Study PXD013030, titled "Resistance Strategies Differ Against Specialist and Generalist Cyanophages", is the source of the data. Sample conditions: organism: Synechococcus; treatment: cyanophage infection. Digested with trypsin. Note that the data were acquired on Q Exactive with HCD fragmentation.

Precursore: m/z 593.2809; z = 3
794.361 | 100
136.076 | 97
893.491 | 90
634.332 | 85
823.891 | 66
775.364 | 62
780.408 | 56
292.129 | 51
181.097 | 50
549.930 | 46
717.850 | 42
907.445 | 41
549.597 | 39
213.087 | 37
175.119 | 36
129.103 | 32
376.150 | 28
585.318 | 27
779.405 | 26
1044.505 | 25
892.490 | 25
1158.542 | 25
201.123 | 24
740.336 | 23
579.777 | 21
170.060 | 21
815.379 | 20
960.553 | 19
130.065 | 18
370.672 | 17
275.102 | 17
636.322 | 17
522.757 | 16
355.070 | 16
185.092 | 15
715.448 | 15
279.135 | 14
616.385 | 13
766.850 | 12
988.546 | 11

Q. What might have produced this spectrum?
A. MPDYINHIC(+57.02)PQFSR (very high, 99%)

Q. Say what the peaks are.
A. 794.36: y6; 136.08: imm Y; 634.33: y5; 823.89: y13(2+); 775.36: y12(2+); 549.93: y13(3+)+i; 717.85: y11(2+); 907.45: y7; 549.60: y13(3+); 213.09: int(PD); 175.12: y1; 376.15: int(PDY); 1044.51: y8; 1158.54: y9; 740.34: int(PDYINH); 579.78: y9(2+); 815.38: y13-17(2+); 636.32: y10(2+); 522.76: y8(2+); 185.09: int(PD-28); 766.85: y12-17(2+)